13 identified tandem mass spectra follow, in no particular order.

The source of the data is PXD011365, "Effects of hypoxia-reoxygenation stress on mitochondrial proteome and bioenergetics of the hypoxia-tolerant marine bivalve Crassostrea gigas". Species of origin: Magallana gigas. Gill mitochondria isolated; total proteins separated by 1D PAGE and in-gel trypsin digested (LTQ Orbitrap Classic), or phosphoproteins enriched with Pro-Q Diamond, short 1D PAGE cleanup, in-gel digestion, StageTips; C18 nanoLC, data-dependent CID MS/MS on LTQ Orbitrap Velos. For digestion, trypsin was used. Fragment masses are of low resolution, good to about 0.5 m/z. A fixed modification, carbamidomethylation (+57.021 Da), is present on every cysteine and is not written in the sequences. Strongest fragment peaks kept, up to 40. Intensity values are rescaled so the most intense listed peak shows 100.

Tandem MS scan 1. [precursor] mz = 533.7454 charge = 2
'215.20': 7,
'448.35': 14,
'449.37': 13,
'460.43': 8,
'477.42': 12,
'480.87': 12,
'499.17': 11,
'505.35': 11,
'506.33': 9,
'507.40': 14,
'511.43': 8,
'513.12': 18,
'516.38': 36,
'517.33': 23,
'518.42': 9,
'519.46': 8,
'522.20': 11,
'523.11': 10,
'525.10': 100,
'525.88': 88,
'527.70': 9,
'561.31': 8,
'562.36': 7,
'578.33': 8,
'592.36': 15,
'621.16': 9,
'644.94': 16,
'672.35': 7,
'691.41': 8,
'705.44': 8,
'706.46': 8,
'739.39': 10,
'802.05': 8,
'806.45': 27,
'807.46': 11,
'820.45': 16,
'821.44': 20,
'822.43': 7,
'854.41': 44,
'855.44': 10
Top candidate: DMDGSITATR (90%)
Molecular formula: C41H71N13O18S
Peak assignments:
448.35 y4
561.31 y5
705.44 y7
820.45 y8
525.10 parent-H2O++

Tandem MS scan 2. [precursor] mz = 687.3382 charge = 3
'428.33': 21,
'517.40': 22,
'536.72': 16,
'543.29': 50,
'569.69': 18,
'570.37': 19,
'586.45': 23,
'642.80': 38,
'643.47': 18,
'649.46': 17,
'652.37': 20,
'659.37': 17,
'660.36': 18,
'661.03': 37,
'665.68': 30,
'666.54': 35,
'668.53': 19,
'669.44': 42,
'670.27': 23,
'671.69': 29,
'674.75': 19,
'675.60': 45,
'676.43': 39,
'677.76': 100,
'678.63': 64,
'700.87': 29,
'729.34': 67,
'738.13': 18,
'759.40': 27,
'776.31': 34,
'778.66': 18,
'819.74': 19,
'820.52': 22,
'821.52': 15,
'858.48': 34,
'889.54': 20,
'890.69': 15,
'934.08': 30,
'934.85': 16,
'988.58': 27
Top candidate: FDSNNVVLVDDNGQPLGTR (90%)
Molecular formula: C87H138N26O32
Peak assignments:
543.29 y5
671.69 y6
536.72 y10++
586.45 y11++
642.80 y12++
776.31 b7
889.54 b8
988.58 b9
428.33 y4-H2O
659.37 b6-H2O
660.36 b6-NH3
759.40 b14++ or b7-NH3

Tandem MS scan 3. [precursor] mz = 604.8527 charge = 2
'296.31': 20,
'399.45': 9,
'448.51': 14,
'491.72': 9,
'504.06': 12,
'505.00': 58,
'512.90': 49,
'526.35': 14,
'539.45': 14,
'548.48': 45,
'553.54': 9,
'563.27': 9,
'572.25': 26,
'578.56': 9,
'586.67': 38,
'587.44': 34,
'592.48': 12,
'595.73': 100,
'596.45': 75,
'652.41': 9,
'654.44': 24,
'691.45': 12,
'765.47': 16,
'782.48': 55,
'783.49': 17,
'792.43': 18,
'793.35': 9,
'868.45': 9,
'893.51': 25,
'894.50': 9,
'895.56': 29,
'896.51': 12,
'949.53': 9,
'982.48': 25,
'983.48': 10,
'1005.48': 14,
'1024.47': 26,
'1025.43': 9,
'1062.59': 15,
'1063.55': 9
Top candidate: LSLLQQEHLK (99%)
Molecular formula: C54H93N15O16
Peak assignments:
526.35 y4
654.44 y5
782.48 y6
895.56 y7
448.51 y7++
505.00 y8++
548.48 y9++
949.53 b8
1062.59 b9
765.47 y6-NH3
296.31 b3-H2O
595.73 parent-H2O++
783.49 y6 13C
896.51 y7 13C
1063.55 b9 13C

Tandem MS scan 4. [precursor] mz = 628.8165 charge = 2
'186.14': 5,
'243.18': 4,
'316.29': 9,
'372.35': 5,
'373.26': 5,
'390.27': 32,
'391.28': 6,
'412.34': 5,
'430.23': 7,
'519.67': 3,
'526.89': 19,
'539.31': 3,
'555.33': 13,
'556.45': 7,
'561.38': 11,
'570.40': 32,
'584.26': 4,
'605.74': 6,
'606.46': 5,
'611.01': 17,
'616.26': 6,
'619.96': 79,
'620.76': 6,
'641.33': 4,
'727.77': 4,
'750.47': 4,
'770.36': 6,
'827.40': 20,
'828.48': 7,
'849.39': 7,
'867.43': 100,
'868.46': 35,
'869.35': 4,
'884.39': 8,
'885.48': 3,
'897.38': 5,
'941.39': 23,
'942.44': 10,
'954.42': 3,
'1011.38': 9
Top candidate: FGGKPPGGEGGPTV (99%)
Molecular formula: C56H85N15O18
Peak assignments:
316.29 y3
430.23 y5
616.26 y7
770.36 y9
867.43 y10
526.89 y12++
555.33 y13++
390.27 b4
584.26 b6
641.33 b7
827.40 b9
884.39 b10
941.39 b11
570.40 b13++
412.34 y5-H2O
849.39 y10-H2O
372.35 b4-H2O
561.38 b13-H2O++
619.96 parent-H2O++
391.28 b4 13C
828.48 b9 13C
868.46 y10 13C
885.48 b10 13C
942.44 b11 13C

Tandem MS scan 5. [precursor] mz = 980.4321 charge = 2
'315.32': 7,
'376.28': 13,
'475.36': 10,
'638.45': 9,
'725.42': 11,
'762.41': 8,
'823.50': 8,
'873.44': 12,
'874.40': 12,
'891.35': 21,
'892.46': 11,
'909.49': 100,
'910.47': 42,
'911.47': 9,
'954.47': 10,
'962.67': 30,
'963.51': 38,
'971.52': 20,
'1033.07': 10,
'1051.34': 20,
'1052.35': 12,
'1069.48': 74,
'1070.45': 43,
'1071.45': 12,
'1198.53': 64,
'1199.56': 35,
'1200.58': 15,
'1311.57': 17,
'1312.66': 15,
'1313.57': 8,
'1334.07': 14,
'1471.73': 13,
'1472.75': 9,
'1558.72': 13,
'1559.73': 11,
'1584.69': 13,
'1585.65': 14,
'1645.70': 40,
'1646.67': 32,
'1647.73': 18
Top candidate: WQSSCIECPSSYVTQK (99%)
Molecular formula: C83H126N22O29S2
Peak assignments:
376.28 y3
475.36 y4
638.45 y5
725.42 y6
909.49 y8
1069.48 y9
1198.53 y10
1311.57 y11
1471.73 y12
1558.72 y13
1645.70 y14
823.50 y14++
315.32 b2
762.41 b6
891.35 b7
1051.34 b8
1584.69 b13
873.44 b7-H2O
971.52 parent-H2O++
910.47 y8 13C
1052.35 b8 13C
1070.45 y9 13C
1199.56 y10 13C
1312.66 y11 13C
1472.75 y12 13C
1559.73 y13 13C
1585.65 b13 13C
1646.67 y14 13C

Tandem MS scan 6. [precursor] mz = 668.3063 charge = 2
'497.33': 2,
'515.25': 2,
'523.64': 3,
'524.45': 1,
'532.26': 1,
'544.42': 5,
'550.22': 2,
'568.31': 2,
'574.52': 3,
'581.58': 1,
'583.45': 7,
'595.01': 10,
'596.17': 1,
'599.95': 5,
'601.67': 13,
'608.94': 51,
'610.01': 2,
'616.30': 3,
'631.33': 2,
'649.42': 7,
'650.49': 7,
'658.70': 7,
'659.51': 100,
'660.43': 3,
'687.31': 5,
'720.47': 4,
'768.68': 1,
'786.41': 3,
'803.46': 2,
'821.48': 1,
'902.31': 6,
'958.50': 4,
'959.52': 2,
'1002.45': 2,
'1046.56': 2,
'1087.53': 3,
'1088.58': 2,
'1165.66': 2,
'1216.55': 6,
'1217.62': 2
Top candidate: VAYSEVATHEET (99%)
Molecular formula: C57H86N14O23
Peak assignments:
515.25 y4
616.30 y5
687.31 y6
786.41 y7
583.45 y10++
550.22 b5
649.42 b6
720.47 b7
821.48 b8
958.50 b9
1087.53 b10
1216.55 b11
608.94 b11++
532.26 b5-H2O
631.33 b6-H2O
803.46 b8-H2O
659.51 parent-H2O++
959.52 b9 13C
1088.58 b10 13C
1217.62 b11 13C

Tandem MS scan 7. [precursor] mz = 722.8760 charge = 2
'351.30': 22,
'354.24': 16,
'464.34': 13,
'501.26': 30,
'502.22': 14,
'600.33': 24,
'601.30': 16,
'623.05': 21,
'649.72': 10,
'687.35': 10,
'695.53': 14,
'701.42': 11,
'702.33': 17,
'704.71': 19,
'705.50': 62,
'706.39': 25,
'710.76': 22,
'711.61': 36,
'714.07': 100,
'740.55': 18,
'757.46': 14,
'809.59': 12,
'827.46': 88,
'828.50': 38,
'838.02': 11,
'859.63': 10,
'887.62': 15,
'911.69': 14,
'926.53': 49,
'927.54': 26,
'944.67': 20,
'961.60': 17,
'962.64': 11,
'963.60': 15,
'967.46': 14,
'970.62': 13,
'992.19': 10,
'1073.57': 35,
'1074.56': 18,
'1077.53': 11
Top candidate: ENGAFVSYLLFGK (99%)
Molecular formula: C69H101N15O19
Peak assignments:
351.30 y3
464.34 y4
740.55 y6
827.46 y7
926.53 y8
1073.57 y9
705.50 b7
809.59 y7-H2O
354.24 b4-H2O
501.26 b5-H2O
600.33 b6-H2O
687.35 b7-H2O
963.60 b9-H2O
1077.53 b10-NH3
714.07 parent-H2O++
706.39 b7 13C
828.50 y7 13C
927.54 y8 13C
1074.56 y9 13C

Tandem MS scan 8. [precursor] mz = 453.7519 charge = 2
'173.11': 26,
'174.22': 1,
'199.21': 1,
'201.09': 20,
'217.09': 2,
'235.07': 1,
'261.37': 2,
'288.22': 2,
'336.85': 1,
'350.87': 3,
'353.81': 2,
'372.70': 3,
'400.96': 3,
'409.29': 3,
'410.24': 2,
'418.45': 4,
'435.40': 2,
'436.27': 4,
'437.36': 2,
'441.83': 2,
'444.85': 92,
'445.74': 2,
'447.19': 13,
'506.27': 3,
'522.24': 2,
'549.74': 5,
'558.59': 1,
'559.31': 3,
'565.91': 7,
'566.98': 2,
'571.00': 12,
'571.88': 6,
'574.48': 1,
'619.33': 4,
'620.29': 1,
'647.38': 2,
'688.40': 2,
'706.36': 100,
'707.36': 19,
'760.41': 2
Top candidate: SLSLDLMK (99%)
Molecular formula: C39H71N9O13S
Peak assignments:
506.27 y4
619.33 y5
706.36 y6
353.81 y6++
201.09 b2
288.22 b3
760.41 b7
173.11 a2
444.85 parent-H2O++
620.29 y5 13C
707.36 y6 13C

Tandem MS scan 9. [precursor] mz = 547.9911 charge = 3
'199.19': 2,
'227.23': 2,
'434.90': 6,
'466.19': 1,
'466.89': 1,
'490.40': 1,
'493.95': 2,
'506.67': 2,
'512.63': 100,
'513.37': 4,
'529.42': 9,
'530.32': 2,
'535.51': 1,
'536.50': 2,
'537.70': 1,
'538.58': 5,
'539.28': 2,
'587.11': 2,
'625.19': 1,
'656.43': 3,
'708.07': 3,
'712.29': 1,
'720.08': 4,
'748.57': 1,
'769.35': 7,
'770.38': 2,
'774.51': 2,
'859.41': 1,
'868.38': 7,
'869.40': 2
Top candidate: RPISSDLVTIKVEGK (90%)
Molecular formula: C72H128N20O23
Peak assignments:
774.51 y7
769.35 b7
868.38 b8
434.90 b8++
720.08 b13++
513.37 a5
770.38 b7 13C
869.40 b8 13C

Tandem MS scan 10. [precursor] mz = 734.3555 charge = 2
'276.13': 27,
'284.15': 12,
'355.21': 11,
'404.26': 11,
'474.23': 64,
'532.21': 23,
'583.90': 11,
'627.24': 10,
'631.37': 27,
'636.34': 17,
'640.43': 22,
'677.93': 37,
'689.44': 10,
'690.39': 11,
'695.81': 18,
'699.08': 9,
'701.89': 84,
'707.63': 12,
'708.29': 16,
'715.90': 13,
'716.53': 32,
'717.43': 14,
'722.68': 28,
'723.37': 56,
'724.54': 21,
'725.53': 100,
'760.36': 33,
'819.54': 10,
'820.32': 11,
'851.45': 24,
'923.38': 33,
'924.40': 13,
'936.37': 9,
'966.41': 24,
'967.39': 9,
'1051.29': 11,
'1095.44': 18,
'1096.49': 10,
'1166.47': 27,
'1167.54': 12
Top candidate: STLDQYEVQADAK (90%)
Molecular formula: C62H98N16O25; Protein's organism: Magallana gigas
Peak assignments:
404.26 y4
532.21 y5
631.37 y6
760.36 y7
923.38 y8
1166.47 y10
583.90 y10++
640.43 y11++
708.29 b6
936.37 b8
284.15 b3-H2O
820.32 b7-NH3
725.53 parent-H2O++
924.40 y8 13C
1167.54 y10 13C

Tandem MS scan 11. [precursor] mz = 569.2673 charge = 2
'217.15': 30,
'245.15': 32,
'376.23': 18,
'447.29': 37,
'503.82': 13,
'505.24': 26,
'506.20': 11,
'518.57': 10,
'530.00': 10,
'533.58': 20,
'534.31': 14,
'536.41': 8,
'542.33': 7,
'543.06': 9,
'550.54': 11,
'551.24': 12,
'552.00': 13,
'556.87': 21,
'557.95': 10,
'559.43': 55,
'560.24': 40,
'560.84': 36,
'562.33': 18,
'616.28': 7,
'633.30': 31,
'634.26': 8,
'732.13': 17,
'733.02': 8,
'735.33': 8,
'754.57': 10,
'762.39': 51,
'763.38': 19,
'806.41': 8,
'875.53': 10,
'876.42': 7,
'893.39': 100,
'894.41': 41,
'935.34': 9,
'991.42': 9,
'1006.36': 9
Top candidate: MLMEQETQK (99%)
Molecular formula: C46H80N12O17S2
Peak assignments:
633.30 y5
762.39 y6
893.39 y7
447.29 y7++
1006.36 y8
503.82 y8++
245.15 b2
991.42 b8
217.15 a2
376.23 b3 or y3
505.24 y4 or b4
634.26 y5 13C
763.38 y6 13C
894.41 y7 13C

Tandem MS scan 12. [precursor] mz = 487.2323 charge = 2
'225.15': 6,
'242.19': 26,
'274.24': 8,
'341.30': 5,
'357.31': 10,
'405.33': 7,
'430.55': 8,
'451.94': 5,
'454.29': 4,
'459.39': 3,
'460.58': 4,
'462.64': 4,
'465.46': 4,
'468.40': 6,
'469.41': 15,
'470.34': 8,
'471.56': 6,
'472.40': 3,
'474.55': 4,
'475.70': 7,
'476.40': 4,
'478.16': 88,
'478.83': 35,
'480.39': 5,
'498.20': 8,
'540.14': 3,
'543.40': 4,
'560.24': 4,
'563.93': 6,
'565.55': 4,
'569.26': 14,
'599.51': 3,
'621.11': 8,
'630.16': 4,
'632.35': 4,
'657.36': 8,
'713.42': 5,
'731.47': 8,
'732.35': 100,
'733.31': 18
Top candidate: IQYAYCR (95%)
Molecular formula: C43H64N12O12S
Peak assignments:
498.20 y3
569.26 y4
732.35 y5
242.19 b2
405.33 b3
476.40 b4
225.15 b2-NH3
478.16 parent-H2O++
733.31 y5 13C

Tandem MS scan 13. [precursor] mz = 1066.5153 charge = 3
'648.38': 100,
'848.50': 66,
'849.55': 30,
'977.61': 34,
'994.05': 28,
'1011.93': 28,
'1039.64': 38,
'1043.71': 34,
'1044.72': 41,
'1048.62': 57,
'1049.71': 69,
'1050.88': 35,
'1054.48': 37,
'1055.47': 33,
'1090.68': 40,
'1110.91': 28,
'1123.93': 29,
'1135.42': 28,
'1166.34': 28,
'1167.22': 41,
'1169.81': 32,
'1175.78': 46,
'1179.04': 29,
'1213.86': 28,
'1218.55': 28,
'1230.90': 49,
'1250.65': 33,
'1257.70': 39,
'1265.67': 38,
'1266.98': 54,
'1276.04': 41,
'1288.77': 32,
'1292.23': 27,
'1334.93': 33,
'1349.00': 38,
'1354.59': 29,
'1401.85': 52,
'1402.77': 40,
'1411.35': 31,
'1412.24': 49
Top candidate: LMTGVMESIVNLIQDESSCIESLSLADSR (90%)
Molecular formula: C132H225N35O50S3
Peak assignments:
648.38 y6
848.50 y8
977.61 y9
1090.68 y10
1250.65 y11
1011.93 y18++
1218.55 y22++
1349.00 y24++
1288.77 b12
1401.85 b13
1054.48 b19++
1110.91 b20++
1276.04 b23++
1411.35 b26++
1166.34 y21-H2O++
1402.77 b13 13C